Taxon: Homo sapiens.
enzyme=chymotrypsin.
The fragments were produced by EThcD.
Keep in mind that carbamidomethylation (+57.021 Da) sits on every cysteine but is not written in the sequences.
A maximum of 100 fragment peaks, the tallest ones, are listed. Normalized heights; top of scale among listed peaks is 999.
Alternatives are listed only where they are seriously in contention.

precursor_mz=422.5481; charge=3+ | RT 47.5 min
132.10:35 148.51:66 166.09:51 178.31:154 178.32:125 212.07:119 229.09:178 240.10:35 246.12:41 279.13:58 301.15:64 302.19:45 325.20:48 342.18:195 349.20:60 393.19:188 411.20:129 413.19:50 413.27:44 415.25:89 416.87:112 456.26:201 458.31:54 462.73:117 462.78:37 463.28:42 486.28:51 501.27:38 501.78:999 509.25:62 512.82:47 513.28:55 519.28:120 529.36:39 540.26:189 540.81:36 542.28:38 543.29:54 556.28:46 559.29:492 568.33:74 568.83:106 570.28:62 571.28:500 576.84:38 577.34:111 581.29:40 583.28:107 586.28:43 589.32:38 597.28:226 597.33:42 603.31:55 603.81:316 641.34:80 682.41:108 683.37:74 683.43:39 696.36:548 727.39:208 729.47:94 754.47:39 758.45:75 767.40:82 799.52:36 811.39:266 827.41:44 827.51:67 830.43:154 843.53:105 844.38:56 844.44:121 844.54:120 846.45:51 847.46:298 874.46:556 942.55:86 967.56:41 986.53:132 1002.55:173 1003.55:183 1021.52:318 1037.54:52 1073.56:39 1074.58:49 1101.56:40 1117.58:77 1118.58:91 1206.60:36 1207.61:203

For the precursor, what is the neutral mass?
1264.622 Da, where the mass equals 3 times (m/z − 1.00728).

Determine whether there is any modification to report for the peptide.
No.

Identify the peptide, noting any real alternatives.
NNLPDRFKDF (confidence 99%)

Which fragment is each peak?
166.09 -> y1, 556.28 -> y4, 827.41 -> y6, 462.73 -> y7^2, 1037.54 -> y8, 519.28 -> y8^2, 393.19 -> z3, 540.26 -> z4, 696.36 -> z5, 811.39 -> z6, 1021.52 -> z8, 229.09 -> b2, 342.18 -> b3, 246.12 -> c2, 456.26 -> c4, 571.28 -> c5, 727.39 -> c6, 874.46 -> c7, 1002.55 -> c8, 501.78 -> c8^2, 1117.58 -> c9, 559.29 -> c9^2, 212.07 -> b2-NH3, 570.28 -> c5-H, 416.87 -> precursor-NH3^3, 1003.55 -> c8 iso1, 1118.58 -> c9 iso1

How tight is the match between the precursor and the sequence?
That is an error of +1.9 ppm, since the calculated m/z is 422.5473.

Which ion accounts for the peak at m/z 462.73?
m/z 462.73: y7^2, the last 7 residues (PDRFKDF), charge 2+.

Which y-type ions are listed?
y1, y4, y6, y7 and y8.

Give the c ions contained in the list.
c2, c4, c5, c6, c7, c8 and c9.